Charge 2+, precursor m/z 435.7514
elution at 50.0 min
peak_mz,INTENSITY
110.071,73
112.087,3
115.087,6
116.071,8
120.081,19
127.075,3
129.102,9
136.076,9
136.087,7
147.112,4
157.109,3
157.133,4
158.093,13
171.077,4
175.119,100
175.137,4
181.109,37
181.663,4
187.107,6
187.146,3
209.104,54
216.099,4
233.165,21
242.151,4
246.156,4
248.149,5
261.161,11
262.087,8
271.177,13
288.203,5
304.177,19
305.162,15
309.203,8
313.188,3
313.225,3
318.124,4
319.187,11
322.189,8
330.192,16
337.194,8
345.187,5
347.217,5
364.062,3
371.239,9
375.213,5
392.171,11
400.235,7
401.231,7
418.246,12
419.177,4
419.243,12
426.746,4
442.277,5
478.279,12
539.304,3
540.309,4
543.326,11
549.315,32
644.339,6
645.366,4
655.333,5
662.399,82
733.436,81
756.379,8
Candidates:
1. HALAGVFR (99%)
Chemical formula: C40H63N13O9
Precursor mass error: +1.2 ppm
Share of listed intensity explained: 64%
Bonds covered: 6 of 7
Observed mass: 869.488 Da
Order not fixed by the main ion series: G5-V6
What each peak is:
* 175.119 = y1
* 478.279 = y4
* 662.399 = y6
* 733.436 = y7
* 209.104 = b2
* 322.189 = b3
* 549.315 = b6
* 157.109 = y1-H2O
* 158.093 = y1-NH3
* 305.162 = y2-NH3
* 304.177 = b3-H2O
* 375.213 = b4-H2O
* 181.109 = a2
* 426.746 = precursor-H2O^2
* 242.151 = int LAG
* 313.188 = int ALAG
* 110.071 = Imm-H
* 112.087 = Imm-R-NH3
* 120.081 = Imm-F

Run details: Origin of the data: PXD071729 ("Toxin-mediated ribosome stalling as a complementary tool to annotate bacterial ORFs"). Source organism: Mycobacterium tuberculosis H37Rv. Peptides were produced with trypsin as the protease. For these measurements the instrument was Orbitrap Eclipse.